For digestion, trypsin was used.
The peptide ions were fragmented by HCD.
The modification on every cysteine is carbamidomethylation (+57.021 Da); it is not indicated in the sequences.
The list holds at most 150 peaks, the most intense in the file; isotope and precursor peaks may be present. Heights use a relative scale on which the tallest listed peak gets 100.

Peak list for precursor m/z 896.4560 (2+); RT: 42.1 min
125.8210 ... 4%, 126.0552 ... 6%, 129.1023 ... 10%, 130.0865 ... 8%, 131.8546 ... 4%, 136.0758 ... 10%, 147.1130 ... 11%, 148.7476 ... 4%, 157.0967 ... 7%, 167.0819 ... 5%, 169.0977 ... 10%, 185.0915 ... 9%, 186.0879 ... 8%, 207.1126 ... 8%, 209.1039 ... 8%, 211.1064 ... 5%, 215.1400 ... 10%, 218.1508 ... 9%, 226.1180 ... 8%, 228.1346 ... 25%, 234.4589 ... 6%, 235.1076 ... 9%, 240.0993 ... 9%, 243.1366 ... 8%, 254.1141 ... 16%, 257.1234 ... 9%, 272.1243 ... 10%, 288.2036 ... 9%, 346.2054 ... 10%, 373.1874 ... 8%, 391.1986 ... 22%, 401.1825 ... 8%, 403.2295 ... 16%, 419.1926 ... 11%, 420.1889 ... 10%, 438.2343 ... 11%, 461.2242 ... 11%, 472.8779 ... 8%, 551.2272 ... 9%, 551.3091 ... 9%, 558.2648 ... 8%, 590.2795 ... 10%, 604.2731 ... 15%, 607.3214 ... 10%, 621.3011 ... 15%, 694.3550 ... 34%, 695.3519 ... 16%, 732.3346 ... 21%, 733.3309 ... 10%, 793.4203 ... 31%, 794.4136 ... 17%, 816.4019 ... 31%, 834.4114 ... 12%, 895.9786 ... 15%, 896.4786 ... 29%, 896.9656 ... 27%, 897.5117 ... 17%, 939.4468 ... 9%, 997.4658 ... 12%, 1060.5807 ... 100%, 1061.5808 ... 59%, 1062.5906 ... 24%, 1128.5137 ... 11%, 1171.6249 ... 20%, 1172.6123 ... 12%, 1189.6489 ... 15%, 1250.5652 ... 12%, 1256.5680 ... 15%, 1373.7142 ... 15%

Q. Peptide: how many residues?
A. 19 residues.

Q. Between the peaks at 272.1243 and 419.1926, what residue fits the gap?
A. A difference of 147.0683 is observed; it matches phenylalanine (F), residue mass 147.0684.

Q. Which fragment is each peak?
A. y1 +K = 147.1130, y2 +A = 218.1508, y4 +GA = 346.2054, y5 +G = 403.2295, y7 +GF = 607.3214, y8 +S = 694.3550, y9 +V = 793.4203, y12 +PAV = 1060.5807, y15 +GQQ = 1373.7142, b2 +PS = 185.0915, b3 +S = 272.1243, b4 +F = 419.1926, b6 +GQ = 604.2731, b7 +Q = 732.3346, y1-H2O = 129.1023, y1-NH3 = 130.0865, y10-NH3++ = 438.2343, y13-NH3 = 1171.6249, b2-H2O = 167.0819, b3-H2O = 254.1141, b4-H2O = 401.1825, a2 = 157.0967, a4 = 391.1986, int PA = 169.0977, int GQ = 186.0879, int SF-CO = 207.1126, int QP = 226.1180, int SF = 235.1076, int QQ = 257.1234, int SFGQ = 420.1889, y8 13C = 695.3519, y12 13C = 1061.5808, y12 13C2 = 1062.5906

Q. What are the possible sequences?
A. PSSFGQQPAVVSGFGGAAK
P(correct): 0.99

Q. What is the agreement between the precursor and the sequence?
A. Calculation gives m/z 896.4549, hence an error of +1.3 ppm.